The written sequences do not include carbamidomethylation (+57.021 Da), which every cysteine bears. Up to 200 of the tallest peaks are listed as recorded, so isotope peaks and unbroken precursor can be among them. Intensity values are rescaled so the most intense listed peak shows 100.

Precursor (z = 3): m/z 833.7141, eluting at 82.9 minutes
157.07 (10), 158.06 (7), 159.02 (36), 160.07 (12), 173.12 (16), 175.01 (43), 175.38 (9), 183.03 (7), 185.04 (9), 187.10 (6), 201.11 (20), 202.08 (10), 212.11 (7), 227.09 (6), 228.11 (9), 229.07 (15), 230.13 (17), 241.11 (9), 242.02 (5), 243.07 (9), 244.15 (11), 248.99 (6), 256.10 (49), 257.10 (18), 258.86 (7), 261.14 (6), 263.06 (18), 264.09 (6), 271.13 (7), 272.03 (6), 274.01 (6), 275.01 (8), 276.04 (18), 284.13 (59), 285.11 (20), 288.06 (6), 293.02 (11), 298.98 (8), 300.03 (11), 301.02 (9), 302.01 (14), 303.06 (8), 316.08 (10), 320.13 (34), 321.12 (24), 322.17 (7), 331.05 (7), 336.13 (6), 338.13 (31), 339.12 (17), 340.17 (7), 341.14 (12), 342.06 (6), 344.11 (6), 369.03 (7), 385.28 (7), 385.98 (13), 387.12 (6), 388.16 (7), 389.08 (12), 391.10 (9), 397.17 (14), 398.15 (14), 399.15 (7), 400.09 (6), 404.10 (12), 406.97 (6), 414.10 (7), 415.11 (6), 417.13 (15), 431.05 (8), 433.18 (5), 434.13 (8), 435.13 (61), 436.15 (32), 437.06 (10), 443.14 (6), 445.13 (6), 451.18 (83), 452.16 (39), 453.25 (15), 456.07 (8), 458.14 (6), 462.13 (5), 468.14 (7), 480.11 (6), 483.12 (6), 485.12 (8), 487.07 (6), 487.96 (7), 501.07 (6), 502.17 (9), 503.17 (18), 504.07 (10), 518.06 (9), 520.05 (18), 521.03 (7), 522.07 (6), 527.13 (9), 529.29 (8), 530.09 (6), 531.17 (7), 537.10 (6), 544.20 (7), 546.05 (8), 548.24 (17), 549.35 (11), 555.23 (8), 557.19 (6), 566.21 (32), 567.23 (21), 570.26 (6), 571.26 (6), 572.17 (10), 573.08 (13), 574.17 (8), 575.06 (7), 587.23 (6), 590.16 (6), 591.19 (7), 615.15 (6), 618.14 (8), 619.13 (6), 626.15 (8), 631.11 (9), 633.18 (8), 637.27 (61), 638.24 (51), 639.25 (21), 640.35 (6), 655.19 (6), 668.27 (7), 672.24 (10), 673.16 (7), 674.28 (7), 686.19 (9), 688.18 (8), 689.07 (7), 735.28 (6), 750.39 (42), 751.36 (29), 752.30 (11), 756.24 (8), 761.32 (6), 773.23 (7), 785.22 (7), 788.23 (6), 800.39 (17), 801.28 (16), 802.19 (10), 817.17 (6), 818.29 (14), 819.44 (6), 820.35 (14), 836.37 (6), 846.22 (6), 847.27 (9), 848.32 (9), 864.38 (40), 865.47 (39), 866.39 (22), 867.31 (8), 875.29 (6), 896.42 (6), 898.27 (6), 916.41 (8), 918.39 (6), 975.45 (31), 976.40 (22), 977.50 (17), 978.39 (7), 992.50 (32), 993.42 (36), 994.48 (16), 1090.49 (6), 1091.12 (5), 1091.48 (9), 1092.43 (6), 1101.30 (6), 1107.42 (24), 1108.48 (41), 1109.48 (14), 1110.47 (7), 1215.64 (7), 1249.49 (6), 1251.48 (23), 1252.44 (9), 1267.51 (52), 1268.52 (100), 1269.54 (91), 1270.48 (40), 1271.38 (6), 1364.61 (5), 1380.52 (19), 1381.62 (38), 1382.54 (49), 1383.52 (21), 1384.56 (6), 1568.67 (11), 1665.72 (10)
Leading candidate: DGFDISSNPWICDQNLADLYR (99%)
Modified residues: only the fixed ones
Elemental formula: C109H159N29O37S
Intensity explained: 25%
Residues whose order the peaks leave open: D1-G2, F3-D4, I5-N8, P9-W10
Peaks accounted for: 175.01 is y1 | 338.13 is y2 | 451.18 is y3 | 566.21 is y4 | 637.27 is y5 | 750.39 is y6 | 864.38 is y7 | 992.50 is y8 | 1107.42 is y9 | 1267.51 is y10 | 1380.52 is y11 | 173.12 is b2 | 435.13 is b4 | 836.37 is b8 | 875.29 is b15^2 | 157.07 is y1-H2O | 975.45 is y8-NH3 | 302.01 is b3-H2O | 417.13 is b4-H2O | 320.13 is b3 or y2-H2O | 548.24 is b5 or y4-H2O | 818.29 is b8-H2O or b14^2 | 159.02 is imm(W)

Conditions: The protein sample was treated with trypsin for digestion. Fragmentation was done with HCD. Fragment tolerance: 0.5 m/z.